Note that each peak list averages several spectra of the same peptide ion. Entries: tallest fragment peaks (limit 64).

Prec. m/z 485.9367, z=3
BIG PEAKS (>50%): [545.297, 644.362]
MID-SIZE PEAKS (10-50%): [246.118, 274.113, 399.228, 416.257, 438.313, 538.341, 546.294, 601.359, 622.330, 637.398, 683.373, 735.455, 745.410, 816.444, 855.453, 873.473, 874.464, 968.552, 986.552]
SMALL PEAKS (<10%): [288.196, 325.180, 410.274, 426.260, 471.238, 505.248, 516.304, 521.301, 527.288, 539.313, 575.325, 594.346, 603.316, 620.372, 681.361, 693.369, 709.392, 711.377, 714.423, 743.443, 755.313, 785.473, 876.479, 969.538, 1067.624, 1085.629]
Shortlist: {"SWPVIGATVEQLR": 0.99}
Modifications: none
Chemical formula: C66H106N18O19
Intensity explained: 70%
Residues whose order the peaks leave open: S1-W2, L12-R13
Peaks accounted for:
mz,ion
545.297,y4+
644.362,y5+
986.552,y9+
745.410,y6+
546.294,y4+ isotope
816.444,y7+
873.473,y8+
416.257,y3+
622.330,b6-H2O+
855.453,y8-H2O+
874.464,y8+ isotope
246.118,a2+
683.373,a7+
968.552,y9-H2O+
274.113,b2+
399.228,y3-NH3+
288.196,y2+
711.377,b7+
527.288,y4-H2O+
539.313,int. PVIGAT
969.538,y9-NH3+
1085.629,y10+
1067.624,y10-H2O+
693.369,b7-H2O+

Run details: The sample derives from Zea mays. Fragmentation by CID.